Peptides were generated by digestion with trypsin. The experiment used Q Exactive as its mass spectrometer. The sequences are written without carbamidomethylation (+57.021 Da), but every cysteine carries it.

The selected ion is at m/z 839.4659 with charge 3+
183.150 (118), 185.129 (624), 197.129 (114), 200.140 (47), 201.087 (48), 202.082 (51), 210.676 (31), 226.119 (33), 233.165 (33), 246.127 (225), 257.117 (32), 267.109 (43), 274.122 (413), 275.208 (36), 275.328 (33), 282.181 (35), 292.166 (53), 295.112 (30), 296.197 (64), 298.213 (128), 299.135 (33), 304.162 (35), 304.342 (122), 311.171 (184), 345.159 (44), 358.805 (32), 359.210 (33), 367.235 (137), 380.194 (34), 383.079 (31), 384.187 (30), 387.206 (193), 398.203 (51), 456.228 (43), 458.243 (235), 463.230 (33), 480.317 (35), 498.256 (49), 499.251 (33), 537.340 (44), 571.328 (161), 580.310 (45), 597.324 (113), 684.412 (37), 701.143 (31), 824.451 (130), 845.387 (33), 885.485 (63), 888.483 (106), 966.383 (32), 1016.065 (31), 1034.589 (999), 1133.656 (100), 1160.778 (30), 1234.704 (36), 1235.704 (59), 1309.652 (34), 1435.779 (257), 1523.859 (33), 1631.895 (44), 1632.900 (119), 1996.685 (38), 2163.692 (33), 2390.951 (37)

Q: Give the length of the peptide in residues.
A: 23 residues in total.

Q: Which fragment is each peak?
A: 275.208 is y(2) | 537.340 is y(4) | 824.451 is y(7) | 1034.589 is y(9) | 1133.656 is y(10) | 1234.704 is y(11) | 1435.779 is y(13) | 1631.895 is y(15) | 185.129 is b(2) | 298.213 is b(3) | 458.243 is b(4) | 571.328 is b(5) | 684.412 is b(6) | 885.485 is b(8) | 197.129 is internal-PV | 202.082 is internal-SN | 246.127 is internal-IC-CO | 274.122 is internal-IC | 282.181 is internal-PIA | 292.166 is internal-YK | 299.135 is internal-SNP | 311.171 is internal-NPV | 387.206 is internal-IIC | 398.203 is internal-SNPV | 498.256 is internal-PIASE | 499.251 is internal-PVNST | 597.324 is internal-PIASEV

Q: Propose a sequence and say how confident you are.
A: AIICIISNPVNSTVPIASEVYKK, 0.99

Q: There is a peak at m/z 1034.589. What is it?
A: m/z: 1034.589 | Ion: y(9) | Description: the last 9 residues (PIASEVYKK), charge 1+

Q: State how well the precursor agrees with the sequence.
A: Referenced to the computed m/z of 839.4646, the error is +1.5 ppm.

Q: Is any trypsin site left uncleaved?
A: 1, on the C-terminal side of K22.